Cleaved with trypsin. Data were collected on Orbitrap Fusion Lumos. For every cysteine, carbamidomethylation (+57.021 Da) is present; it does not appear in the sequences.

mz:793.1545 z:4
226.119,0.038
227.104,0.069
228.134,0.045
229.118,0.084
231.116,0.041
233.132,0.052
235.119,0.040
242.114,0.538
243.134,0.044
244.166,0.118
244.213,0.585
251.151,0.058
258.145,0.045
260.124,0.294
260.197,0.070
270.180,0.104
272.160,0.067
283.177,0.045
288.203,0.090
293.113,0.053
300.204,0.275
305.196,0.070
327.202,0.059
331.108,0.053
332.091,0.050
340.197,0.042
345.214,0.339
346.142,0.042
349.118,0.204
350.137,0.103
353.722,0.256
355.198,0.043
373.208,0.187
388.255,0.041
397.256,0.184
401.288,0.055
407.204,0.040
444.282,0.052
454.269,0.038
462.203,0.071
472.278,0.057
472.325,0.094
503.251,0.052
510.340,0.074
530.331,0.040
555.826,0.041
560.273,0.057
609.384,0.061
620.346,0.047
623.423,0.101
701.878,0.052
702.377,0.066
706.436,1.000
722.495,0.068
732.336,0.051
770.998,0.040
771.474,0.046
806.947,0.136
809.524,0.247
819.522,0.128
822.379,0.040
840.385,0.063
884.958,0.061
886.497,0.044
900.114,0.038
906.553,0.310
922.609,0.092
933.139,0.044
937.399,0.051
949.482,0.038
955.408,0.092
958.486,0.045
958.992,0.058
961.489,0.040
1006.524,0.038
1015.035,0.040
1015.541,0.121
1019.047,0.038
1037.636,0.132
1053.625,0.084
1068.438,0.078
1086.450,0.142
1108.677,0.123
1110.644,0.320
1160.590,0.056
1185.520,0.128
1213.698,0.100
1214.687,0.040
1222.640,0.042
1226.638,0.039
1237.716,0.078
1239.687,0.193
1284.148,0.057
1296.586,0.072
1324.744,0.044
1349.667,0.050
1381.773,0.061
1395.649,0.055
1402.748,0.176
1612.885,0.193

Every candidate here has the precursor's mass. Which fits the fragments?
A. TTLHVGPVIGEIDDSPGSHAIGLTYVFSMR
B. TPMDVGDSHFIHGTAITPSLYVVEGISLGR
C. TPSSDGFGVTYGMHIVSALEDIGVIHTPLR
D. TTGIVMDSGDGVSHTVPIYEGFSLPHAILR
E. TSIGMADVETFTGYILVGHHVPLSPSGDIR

It is D, TTGIVMDSGDGVSHTVPIYEGFSLPHAILR. How many b and y ions match? 0 for A, 1 for B, 4 for C, 25 for D and 2 for E.

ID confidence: confident
Peak assignments:
ion	m/z
y2	288.203
y3	401.288
y4	472.325
y5	609.384
y5²⁺	305.196
y6	706.436
y6²⁺	353.722
y7	819.522
y8	906.553
y9	1053.625
y10	1110.644
y10²⁺	555.826
y11	1239.687
y11²⁺	620.346
y12	1402.748
y12²⁺	701.878
y14	1612.885
y14²⁺	806.947
y18²⁺	1019.047
y23²⁺	1226.638
y24²⁺	1284.148
y26³⁺	933.139
b3	260.124
b4	373.208
b5	472.278
b3-H2O	242.114
b4-H2O	355.198
b5-H2O	454.269
a4	345.214
a5	444.282
VM internal	231.116
PH internal	235.119
GIV internal	270.180
TGI internal	272.160
YE internal	293.113
VMD internal	346.142
YEG internal	350.137
PIYE internal	503.251
PIYEG internal	560.273
y12²⁺ M+1	702.377